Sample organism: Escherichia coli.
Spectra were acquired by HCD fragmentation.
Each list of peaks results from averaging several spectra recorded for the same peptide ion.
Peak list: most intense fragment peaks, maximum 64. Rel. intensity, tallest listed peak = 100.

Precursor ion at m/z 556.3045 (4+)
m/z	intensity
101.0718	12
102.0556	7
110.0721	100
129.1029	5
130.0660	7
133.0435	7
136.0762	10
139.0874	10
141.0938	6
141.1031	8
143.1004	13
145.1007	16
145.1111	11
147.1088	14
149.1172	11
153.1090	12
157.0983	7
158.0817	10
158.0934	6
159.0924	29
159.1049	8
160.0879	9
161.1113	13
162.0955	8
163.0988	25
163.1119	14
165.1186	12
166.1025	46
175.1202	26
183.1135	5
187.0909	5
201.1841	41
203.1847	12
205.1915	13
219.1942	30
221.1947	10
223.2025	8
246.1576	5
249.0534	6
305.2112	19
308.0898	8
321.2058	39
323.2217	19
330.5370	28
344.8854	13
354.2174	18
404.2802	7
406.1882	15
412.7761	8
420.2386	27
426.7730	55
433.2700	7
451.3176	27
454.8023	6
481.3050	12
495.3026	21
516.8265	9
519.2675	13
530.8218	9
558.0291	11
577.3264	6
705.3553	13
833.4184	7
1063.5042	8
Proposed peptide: [+304.2054]-DK[+304.2054]HAVTEQWLC[+57.0215]AR
Conf.: confident, 99%
Other contenders: none close
Mods: an iTRAQ 8-plex tag on the N-terminus, an iTRAQ 8-plex tag on K2 and carbamidomethylation on C11 | Bonds covered: 11 of 12
Peaks accounted for: 101.07 = imm Q; 102.06 = imm E; 110.07 = imm H; 133.04 = imm C(cam); 158.09 = y1-NH3; 159.09 = imm W; 175.12 = y1; 246.16 = y2; 305.21 = whole tag; 330.54 = b3^3+; 354.22 = b4^3+; 406.19 = y3; 420.24 = b1; 426.77 = b2^2+; 495.30 = b3^2+; 519.27 = y4; 530.82 = b4^2+; 705.36 = y5; 833.42 = y6; 1063.50 = y8